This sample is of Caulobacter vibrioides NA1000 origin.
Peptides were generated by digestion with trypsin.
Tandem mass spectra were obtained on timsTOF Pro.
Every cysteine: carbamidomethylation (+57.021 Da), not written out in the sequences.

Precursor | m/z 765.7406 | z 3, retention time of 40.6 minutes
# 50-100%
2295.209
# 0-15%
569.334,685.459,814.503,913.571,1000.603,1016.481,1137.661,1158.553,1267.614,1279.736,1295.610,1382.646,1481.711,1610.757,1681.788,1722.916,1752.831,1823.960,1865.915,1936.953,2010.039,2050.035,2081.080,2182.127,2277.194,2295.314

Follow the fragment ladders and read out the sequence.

Precursor neutral mass is 2294.200 Da (m/z 765.7406, charge state 3+).

Stepping through the y ions from the C-terminus, beginning from water plus a proton (19.018):
y(n) 685.459: +666.441 = unidentified residues
y(n) 814.503: +129.044 = E
y(n) 913.571: +99.068 = V
y(n) 1000.603: +87.032 = S
y(n) 1137.661: +137.058 = H
y(n) 1279.736: +142.075 = tentatively A + A
y(n) 1722.916: +443.180 = unidentified residues
y(n) 1823.960: +101.044 = T
y(n) 2010.039: +186.079 = W
y(n) 2081.080: +71.041 = A
y(n) 2182.127: +101.047 = T
Remaining mass between the last y ion and MH+: 113.08 = L/I

Stepping through the b ions from the N-terminus, beginning from a proton (1.007):
b(n) 1016.481: +1015.474 = unidentified residues
b(n) 1158.553: +142.072 = tentatively A + A
b(n) 1295.610: +137.057 = H
b(n) 1382.646: +87.036 = S
b(n) 1481.711: +99.065 = V
b(n) 1610.757: +129.046 = E
b(n) 1681.788: +71.031 = A
b(n) 1752.831: +71.043 = A
b(n) 1865.915: +113.084 = L/I
b(n) 1936.953: +71.038 = A
b(n) 2050.035: +113.082 = L/I
MH+ minus water minus the last b ion: 227.16 = possibly K + V (order not shown)

Together the steps give LTAWT[443.180][142.072]HSVEAALAL[227.16], with each open stretch written as its mass. L is written for L/I.

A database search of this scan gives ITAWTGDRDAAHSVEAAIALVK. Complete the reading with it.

GDRD accounts for the 443.180 gap (calc. 443.176).
AA accounts for the 142.072 gap (calc. 142.074).
VK accounts for the 227.16 gap (calc. 227.163).
The whole peptide comes to 2294.202 Da, against 2294.200 measured.

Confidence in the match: very strong, 99%
What each peak is:
- parent, 2295.209
- y20, 2081.080
- b19, 1936.953
- b17, 1752.831
- y21, 2182.127
- b12, 1295.610
- b13, 1382.646
- b20, 2050.035
- b18, 1865.915
- y11, 1137.661
- y19, 2010.039
- b11, 1158.553
- y18, 1823.960
- b15, 1610.757
- b16, 1681.788
- y13, 1279.736
- a12, 1267.614
- y10, 1000.603
- y7, 685.459
- y8, 814.503
- y17, 1722.916
- y9, 913.571
- b9, 1016.481
- y11++, 569.334
- b14, 1481.711